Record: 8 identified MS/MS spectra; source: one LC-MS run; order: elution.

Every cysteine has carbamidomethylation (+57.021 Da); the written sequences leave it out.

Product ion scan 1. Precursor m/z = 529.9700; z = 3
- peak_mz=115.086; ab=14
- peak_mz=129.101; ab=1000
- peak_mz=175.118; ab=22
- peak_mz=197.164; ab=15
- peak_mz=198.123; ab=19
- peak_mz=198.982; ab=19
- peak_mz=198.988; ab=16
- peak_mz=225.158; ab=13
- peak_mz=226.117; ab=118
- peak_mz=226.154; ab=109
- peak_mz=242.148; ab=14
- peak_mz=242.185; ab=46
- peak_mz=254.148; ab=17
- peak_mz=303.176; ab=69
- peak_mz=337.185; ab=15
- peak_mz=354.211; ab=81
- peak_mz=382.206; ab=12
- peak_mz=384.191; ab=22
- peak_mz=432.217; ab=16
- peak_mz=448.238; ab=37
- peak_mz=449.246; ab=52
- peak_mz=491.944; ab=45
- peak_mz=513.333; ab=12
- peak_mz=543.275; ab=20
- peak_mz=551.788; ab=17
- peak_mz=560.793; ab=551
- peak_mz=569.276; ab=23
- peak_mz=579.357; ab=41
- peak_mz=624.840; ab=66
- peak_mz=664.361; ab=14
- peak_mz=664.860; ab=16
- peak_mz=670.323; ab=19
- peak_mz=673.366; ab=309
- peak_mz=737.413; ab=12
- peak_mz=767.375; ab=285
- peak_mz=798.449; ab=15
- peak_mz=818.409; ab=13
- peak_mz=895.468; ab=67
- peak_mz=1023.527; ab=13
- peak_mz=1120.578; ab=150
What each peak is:
175.118	y(1)
303.176	y(2)
432.217	y(3)
569.276	y(4)
670.323	y(5)
767.375	y(6)
384.191	y(6) 2+
895.468	y(7)
448.238	y(7) 2+
1023.527	y(8)
1120.578	y(9)
560.793	y(9) 2+
624.840	y(10) 2+
673.366	y(11) 2+
449.246	y(11) 3+
737.413	y(12) 2+
491.944	y(12) 3+
242.185	b(2)
551.788	y(9)-H2O 2+
664.361	y(11)-H2O 2+
225.158	b(2)-NH3
198.123	internal-PQ-CO
226.117	internal-PQ
226.154	internal-KP
354.211	internal-KPQ
579.357	internal-PKPQK
664.860	y(11)-H2O 2+ isotope
Best hit: IKPKPQKPTHEQR via the M+1 peak
Confidence: 90%

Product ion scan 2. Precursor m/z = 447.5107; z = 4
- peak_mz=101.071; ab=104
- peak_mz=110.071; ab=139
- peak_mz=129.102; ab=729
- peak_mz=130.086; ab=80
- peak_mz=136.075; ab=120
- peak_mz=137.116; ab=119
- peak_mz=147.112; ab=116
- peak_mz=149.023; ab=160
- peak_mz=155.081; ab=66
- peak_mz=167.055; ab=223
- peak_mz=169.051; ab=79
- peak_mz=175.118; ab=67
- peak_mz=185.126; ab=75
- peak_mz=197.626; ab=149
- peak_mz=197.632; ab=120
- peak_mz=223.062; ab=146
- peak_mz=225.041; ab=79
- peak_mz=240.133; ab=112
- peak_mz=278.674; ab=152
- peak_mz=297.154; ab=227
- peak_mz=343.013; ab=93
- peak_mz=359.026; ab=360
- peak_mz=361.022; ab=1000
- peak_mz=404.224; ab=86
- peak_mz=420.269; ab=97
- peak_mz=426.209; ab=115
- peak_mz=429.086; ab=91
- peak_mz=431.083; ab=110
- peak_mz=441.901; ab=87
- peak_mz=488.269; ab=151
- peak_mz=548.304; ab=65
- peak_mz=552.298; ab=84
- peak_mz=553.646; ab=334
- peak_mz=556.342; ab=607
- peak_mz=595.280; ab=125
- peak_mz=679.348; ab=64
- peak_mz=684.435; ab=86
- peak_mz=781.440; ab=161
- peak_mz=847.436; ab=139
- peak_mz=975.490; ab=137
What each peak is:
147.112	y(1)
556.342	y(5)
278.674	y(5) 2+
684.435	y(6)
781.440	y(15) 2+
553.646	y(16) 3+
404.224	b(8) 2+
488.269	b(10) 2+
552.298	b(11) 2+
129.102	y(1)-H2O
130.086	y(1)-NH3
240.133	internal-APA
297.154	internal-PAQ
101.071	Imm-Q
Best hit: KPGEARPAPAQKPAQLK
Confidence: 90%

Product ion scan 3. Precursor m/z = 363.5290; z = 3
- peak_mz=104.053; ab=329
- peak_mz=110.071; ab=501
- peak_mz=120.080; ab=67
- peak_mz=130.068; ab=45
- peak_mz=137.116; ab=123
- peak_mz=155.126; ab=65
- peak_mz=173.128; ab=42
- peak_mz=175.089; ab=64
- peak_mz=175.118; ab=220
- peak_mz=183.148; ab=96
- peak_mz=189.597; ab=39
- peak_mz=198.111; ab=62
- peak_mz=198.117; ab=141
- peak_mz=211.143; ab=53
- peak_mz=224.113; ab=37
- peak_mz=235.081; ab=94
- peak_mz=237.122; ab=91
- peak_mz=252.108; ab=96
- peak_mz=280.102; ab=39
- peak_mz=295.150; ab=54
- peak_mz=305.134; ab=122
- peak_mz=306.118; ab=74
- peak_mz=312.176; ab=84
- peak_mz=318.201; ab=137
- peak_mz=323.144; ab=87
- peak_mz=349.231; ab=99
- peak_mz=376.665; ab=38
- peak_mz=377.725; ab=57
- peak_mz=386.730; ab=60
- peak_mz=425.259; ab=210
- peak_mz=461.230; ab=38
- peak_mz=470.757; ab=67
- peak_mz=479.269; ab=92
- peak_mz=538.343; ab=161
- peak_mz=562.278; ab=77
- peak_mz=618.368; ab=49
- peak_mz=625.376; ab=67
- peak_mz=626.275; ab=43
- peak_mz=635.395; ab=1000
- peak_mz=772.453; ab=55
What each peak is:
175.118	y(1)
312.176	y(2)
425.259	y(3)
538.343	y(4)
635.395	y(5)
318.201	y(5) 2+
772.453	y(6)
386.730	y(6) 2+
479.269	y(8) 2+
295.150	y(2)-NH3
618.368	y(5)-NH3
470.757	y(8)-NH3 2+
175.089	a(2)
183.148	internal-PL-CO
211.143	internal-PL
224.113	internal-NH-CO
252.108	internal-NH
323.144	internal-ANH
104.053	Imm-M
110.071	Imm-H
Best hit: MANHPLLHR
Confidence: 99%

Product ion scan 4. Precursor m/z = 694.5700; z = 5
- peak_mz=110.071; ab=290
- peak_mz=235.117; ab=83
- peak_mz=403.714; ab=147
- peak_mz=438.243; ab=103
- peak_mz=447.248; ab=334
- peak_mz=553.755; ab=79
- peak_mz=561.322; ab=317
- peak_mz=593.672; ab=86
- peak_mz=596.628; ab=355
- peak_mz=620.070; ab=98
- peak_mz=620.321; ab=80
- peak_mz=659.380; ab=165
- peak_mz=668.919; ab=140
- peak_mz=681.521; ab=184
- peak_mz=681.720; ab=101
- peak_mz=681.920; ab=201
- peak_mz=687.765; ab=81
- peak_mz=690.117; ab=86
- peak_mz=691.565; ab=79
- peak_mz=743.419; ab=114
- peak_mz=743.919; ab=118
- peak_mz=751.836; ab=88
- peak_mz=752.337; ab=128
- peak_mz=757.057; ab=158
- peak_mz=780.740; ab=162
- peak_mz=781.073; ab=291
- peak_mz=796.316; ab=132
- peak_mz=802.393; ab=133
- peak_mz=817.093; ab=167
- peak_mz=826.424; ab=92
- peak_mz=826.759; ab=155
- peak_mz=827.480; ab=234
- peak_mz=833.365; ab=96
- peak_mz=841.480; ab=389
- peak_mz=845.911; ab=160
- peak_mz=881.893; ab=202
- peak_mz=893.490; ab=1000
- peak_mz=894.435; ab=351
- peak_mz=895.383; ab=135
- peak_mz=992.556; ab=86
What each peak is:
659.380	y(6)
893.490	y(8)
447.248	y(8) 2+
992.556	y(9)
802.393	y(16) 2+
845.911	y(17) 2+
894.435	y(18) 2+
596.628	y(18) 3+
743.419	b(12) 2+
841.480	b(14) 2+
561.322	b(14) 3+
593.672	b(15) 3+
757.057	b(21) 3+
780.740	b(22) 3+
826.424	b(23) 3+
438.243	y(8)-H2O 2+
235.117	internal-PH
110.071	Imm-H
743.919	b(12) 2+ isotope
781.073	b(22) 3+ isotope
826.759	b(23) 3+ isotope
Best hit: ERRPVRPHTVEKPVPSSSGGDAHVPHGSQVIR
Confidence: 90%

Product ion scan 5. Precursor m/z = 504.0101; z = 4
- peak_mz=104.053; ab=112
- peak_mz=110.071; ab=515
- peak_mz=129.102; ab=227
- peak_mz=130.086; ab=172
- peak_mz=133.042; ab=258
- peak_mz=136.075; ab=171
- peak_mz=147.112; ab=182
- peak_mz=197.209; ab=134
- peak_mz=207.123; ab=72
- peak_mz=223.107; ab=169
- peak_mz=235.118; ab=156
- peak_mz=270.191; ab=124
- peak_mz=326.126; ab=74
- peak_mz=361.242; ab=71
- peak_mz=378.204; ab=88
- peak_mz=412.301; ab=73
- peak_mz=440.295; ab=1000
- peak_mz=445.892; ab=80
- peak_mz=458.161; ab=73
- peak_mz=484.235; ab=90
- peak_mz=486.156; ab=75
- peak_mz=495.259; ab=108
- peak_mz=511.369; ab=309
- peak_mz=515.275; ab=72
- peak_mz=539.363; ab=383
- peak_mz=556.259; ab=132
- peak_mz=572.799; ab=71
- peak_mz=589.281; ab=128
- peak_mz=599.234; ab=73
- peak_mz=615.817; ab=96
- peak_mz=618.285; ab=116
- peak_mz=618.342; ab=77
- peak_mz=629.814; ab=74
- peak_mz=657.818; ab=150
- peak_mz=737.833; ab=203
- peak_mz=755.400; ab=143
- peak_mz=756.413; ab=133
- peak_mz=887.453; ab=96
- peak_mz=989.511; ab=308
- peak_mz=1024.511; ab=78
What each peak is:
147.112	y(1)
361.242	y(3)
618.342	y(5)
755.400	y(6)
378.204	y(6) 2+
989.511	y(8)
495.259	y(8) 2+
657.818	y(11) 2+
737.833	y(12) 2+
270.191	b(2)
440.295	b(4)
539.363	b(5)
756.413	b(7)
887.453	b(8)
1024.511	b(9)
629.814	b(11) 2+
129.102	y(1)-H2O
130.086	y(1)-NH3
412.301	a(4)
511.369	a(5)
207.123	internal-HP-CO
235.118	internal-HP
326.126	internal-GMH
486.156	internal-CGMH
104.053	Imm-M
110.071	Imm-H
133.042	Imm-C(cam)
Best hit: RILGVCGMHPHHQETLK
Confidence: 99%

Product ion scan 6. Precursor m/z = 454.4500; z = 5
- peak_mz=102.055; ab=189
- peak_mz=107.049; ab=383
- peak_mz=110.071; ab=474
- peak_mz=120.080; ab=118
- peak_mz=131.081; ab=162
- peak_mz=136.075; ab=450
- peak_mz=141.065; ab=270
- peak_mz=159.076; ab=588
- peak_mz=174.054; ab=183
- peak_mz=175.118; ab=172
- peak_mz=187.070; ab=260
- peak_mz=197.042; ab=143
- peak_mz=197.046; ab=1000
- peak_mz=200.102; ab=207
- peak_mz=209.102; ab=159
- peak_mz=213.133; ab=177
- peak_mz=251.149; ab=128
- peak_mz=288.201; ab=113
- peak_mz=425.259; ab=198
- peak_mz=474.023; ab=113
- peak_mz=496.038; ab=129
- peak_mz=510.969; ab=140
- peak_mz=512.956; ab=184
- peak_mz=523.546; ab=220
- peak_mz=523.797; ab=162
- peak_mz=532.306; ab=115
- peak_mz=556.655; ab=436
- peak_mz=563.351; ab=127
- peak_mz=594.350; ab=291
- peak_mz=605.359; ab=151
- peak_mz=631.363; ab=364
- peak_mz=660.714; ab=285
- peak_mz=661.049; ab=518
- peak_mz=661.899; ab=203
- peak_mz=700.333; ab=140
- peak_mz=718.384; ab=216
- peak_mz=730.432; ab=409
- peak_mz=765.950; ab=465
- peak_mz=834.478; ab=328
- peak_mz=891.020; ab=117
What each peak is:
175.118	y(1)
288.201	y(2)
425.259	y(3)
213.133	y(3) 2+
605.359	y(10) 2+
661.899	y(11) 2+
730.432	y(12) 2+
765.950	y(13) 2+
510.969	y(13) 3+
834.478	y(14) 2+
556.655	y(14) 3+
891.020	y(15) 2+
594.350	y(15) 3+
661.049	y(17) 3+
159.076	b(2)
141.065	b(2)-H2O
131.081	a(2)
187.070	internal-GE
209.102	internal-HA
251.149	internal-IH
102.055	Imm-E
110.071	Imm-H
136.075	Imm-Y
Best hit: TGEAQ[Deamidated]IHAHLVRPYVGIHLR
Confidence: 85%
Lower-ranked matches: TGEAQIHAHLVRPYVGIHLR via the M+1 peak (15%)
Deamidation and a 13C precursor both add about 1 Da.

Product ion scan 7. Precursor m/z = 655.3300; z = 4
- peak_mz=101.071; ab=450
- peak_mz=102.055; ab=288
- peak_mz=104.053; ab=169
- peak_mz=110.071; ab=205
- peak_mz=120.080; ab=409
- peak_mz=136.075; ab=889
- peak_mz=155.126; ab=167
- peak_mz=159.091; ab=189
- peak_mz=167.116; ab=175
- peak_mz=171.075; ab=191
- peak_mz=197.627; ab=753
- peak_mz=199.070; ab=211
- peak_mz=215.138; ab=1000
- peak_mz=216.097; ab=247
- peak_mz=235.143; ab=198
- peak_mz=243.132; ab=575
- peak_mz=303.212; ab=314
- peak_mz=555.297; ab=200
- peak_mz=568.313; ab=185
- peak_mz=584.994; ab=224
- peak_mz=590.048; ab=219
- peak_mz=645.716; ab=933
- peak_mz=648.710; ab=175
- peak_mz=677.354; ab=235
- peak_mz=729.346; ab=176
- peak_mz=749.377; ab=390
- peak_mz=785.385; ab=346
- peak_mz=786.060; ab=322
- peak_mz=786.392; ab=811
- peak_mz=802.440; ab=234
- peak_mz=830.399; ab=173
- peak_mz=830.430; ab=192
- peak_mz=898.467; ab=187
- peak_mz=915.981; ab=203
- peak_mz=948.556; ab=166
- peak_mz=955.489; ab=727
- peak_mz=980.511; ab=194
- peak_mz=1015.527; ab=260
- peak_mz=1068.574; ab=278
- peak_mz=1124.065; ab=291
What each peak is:
303.212	y(2)
555.297	y(4)
785.385	y(6)
898.467	y(7)
955.489	y(8)
1068.574	y(9)
243.132	b(2)
215.138	a(2)
101.071	Imm-Q
102.055	Imm-E
104.053	Imm-M
110.071	Imm-H
120.080	Imm-F
Best hit: LEQSEAQLGRGSFM[Oxidation]LGLETHDRK
Confidence: 90%

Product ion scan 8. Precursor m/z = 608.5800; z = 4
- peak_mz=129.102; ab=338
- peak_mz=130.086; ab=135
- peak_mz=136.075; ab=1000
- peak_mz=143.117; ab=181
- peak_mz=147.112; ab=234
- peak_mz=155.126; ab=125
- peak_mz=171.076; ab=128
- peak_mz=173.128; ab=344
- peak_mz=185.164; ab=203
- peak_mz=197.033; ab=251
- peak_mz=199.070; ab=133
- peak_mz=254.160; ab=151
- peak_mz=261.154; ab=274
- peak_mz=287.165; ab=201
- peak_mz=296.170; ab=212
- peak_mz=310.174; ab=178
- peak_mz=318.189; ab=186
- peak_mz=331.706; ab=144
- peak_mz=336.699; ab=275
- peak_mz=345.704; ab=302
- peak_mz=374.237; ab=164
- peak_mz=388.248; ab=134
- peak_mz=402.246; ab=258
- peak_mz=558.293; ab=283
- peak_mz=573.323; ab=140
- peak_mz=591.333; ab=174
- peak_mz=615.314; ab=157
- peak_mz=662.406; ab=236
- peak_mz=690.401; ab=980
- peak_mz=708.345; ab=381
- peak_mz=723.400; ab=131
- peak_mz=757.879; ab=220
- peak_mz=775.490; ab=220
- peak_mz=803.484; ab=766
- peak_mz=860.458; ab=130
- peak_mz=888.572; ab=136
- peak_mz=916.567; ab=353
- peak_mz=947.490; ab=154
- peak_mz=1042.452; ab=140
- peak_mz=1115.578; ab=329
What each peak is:
147.112	y(1)
261.154	y(2)
374.237	y(3)
723.400	y(6)
860.458	y(7)
947.490	y(8)
1115.578	y(10)
558.293	y(10) 2+
615.314	y(11) 2+
708.345	y(13) 2+
757.879	y(14) 2+
254.160	b(2)
591.333	b(5)
296.170	b(5) 2+
690.401	b(6)
345.704	b(6) 2+
803.484	b(7)
402.246	b(7) 2+
916.567	b(8)
129.102	y(1)-H2O
130.086	y(1)-NH3
310.174	y(5)-NH3 2+
573.323	b(5)-H2O
287.165	b(5)-H2O 2+
336.699	b(6)-H2O 2+
662.406	a(6)
775.490	a(7)
888.572	a(8)
136.075	Imm-Y
Best hit: RPHLSVILVGENPASHSYVLNK via the M+1 peak
Confidence: 90%

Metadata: Taxonomy: Homo sapiens. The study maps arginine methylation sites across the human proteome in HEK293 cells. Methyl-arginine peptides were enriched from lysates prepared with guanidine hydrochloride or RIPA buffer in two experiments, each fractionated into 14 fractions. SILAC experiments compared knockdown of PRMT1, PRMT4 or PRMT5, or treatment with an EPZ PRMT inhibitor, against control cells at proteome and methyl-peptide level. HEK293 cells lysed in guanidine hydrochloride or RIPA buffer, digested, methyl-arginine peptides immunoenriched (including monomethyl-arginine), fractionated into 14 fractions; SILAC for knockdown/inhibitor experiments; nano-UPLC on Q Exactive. Recorded for this sample: strain: HEK293; material: cells; method: SILAC labelling; fraction: 08. Cleavage enzyme: trypsin. Fragmentation was done with HCD.